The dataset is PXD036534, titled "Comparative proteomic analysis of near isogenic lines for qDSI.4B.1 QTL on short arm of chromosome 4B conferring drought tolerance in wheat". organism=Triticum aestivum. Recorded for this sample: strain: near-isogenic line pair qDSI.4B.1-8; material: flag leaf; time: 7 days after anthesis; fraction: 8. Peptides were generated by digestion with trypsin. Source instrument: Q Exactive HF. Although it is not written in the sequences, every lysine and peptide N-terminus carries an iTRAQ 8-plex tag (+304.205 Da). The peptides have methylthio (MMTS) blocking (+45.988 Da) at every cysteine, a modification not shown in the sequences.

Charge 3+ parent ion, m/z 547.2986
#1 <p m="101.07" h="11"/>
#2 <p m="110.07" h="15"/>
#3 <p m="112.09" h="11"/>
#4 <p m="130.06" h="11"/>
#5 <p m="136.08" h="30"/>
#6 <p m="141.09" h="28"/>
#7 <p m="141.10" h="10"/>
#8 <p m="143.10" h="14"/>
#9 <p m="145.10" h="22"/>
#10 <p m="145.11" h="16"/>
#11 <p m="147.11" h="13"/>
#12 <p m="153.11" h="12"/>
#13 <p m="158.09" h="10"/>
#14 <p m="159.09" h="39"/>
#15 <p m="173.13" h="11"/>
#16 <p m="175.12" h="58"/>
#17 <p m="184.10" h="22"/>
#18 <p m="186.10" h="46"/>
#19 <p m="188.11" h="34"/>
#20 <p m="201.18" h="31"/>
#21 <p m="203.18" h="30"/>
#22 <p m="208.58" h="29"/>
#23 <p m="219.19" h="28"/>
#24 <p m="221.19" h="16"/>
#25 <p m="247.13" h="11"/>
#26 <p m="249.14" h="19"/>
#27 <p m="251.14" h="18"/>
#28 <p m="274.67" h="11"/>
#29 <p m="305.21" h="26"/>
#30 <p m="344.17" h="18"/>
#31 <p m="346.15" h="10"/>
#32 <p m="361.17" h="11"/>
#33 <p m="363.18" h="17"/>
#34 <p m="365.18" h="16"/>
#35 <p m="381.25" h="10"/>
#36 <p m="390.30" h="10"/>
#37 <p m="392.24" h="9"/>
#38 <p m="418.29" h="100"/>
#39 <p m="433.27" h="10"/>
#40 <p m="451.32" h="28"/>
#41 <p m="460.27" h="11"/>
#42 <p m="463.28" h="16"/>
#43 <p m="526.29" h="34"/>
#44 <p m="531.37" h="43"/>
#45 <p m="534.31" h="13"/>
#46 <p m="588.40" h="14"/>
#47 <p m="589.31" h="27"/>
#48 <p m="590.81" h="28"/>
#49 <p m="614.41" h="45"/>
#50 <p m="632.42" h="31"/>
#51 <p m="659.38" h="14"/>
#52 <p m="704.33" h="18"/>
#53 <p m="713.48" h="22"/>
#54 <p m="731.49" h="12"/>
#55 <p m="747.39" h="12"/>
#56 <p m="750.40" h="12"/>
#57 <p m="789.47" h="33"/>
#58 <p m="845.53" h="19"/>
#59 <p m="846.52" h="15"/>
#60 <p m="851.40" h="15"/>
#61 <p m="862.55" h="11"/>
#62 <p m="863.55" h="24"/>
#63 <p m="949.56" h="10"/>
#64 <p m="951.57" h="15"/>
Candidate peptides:
1) SRQLFDEVWR: 0.99
Modified residues: only the fixed ones
Chemical formula: C67[13C]7H114N21[15N]O20
Bond coverage: 7 of 9
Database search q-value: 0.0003
What each peak is:
175.12  y1
159.09  immonium W
526.29  b6(2+)
590.81  b7(2+)
589.31  y4
704.33  y5
344.17  y2-NH3
851.40  y6
659.38  b3-NH3
101.07  immonium Q
274.67  b2(2+)
112.09  immonium R-NH3
460.27  y3
158.09  y1-NH3
392.24  b1